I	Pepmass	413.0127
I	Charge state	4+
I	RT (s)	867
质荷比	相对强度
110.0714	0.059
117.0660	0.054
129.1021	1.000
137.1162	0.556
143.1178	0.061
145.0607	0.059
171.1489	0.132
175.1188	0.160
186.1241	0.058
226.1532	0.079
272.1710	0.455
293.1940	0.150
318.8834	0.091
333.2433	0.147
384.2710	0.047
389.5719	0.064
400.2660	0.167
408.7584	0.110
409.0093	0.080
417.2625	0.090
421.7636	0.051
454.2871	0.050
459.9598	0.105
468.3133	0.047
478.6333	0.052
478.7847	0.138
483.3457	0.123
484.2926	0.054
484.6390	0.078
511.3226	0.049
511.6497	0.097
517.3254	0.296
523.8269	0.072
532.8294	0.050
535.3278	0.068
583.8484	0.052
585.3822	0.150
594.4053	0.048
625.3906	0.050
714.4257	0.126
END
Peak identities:
m/z 175.1188: y1 +R
m/z 272.1710: y2 +P
m/z 400.2660: y3 +K
m/z 585.3822: y5 +GK
m/z 293.1940: y5^2
m/z 714.4257: y6 +E
m/z 421.7636: y7^2 +K
m/z 478.7847: y8^2 +N
m/z 535.3278: y9^2 +L
m/z 583.8484: y10^2 +P
m/z 389.5719: y10^3
m/z 517.3254: y13^3 +VRK
m/z 468.3133: b8^2
m/z 532.8294: b9^2 +E
m/z 625.3906: b11^2 +GK
m/z 417.2625: b11^3
m/z 459.9598: b12^3 +K
m/z 523.8269: b9-H2O^2
m/z 171.1489: a2
m/z 408.7584: p-NH3^4
m/z 186.1241: GK internal
m/z 226.1532: KP internal
m/z 384.2710: VRK internal
m/z 409.0093: p-NH3^4+i
Peptide call: VVRKPLNKEGKKPR
Probability: 0.99
Competing matches: none
Formula: C73H133N25O18; Error: -2.6 ppm; Protein: Small ribosomal subunit protein eS6 (RPS6, P62753); Measured neutral mass: 1648.022 Da; Residues whose order the peaks leave open: V2-K4, G10-K11

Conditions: The sample is from Homo sapiens. Conditions of this sample: material: cell lysate; method: SILAC, Q Exactive; silac pair: MCF-10A vs MCF-7. MS/MS fragmentation: HCD.